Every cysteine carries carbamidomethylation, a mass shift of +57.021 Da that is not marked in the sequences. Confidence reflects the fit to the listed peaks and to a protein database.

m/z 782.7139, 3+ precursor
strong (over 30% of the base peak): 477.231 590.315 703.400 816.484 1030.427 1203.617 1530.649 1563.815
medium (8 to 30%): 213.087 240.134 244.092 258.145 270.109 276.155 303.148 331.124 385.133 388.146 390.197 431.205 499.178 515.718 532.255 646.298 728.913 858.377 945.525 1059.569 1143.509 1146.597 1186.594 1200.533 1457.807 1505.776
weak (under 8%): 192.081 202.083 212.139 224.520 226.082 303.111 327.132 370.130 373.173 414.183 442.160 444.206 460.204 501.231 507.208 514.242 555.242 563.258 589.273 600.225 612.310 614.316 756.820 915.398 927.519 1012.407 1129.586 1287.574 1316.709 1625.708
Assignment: [+43.0058]-KMQTGGPDGDLGSNEILLSNEK (highly likely, 90%)
Mods: carbamylation on the N-terminus
Calculated mass: 2345.1169 Da
Share of listed intensity explained: 85%
Backbone bonds with an ion: 18 of 21
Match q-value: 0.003
Order not fixed by the main ion series: K1-M2, P7-D8, E21-K22
Peaks accounted for: {"703.400": "y6", "1030.427": "b10", "477.231": "y4", "590.315": "y5", "816.484": "y7", "1203.617": "y11", "1530.649": "b15", "646.298": "b6", "1143.509": "b11", "945.525": "y8", "1186.594": "y11-NH3", "1059.569": "y9", "390.197": "y3", "1146.597": "y10", "858.377": "b8", "431.205": "b3", "385.133": "int PDGD", "270.109": "int GPD", "303.148": "b2", "1200.533": "b12", "515.718": "b10++", "331.124": "int SNE", "244.092": "int NE", "276.155": "y2", "258.145": "y2-H2O", "532.255": "b4", "213.087": "int PD", "388.146": "int GSNE", "1012.407": "b10-H2O", "202.083": "int SN", "373.173": "y3-NH3", "589.273": "b5", "226.082": "int NE-H2O", "460.204": "y4-NH3", "756.820": "b15-H2O++", "444.206": "int SNEI", "1625.708": "b16-H2O", "327.132": "int GGPD", "915.398": "b9", "1316.709": "y12", "563.258": "b11-H2O++", "927.519": "y8-H2O", "514.242": "b4-H2O", "555.242": "int PDGDLG", "1287.574": "b13", "414.183": "b3-NH3", "507.208": "b10-NH3++"}

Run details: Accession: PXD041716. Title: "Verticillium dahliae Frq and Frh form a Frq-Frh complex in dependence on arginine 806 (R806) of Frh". Derived from Verticillium dahliae JR2. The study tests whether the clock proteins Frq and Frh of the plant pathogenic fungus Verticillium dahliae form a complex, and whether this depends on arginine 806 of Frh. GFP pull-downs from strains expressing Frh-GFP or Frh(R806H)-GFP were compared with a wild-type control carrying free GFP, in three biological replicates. Sample conditions: strain: JR2; material: mycelium; medium: simulated xylem medium; time: 2 days; extract: GFP pull-down eluate. Proteins were subjected to digestion with trypsin. Instrument: Q Exactive HF. These are deconvoluted peaks, so an ion of higher charge, the precursor included, can appear at its 1+ m/z.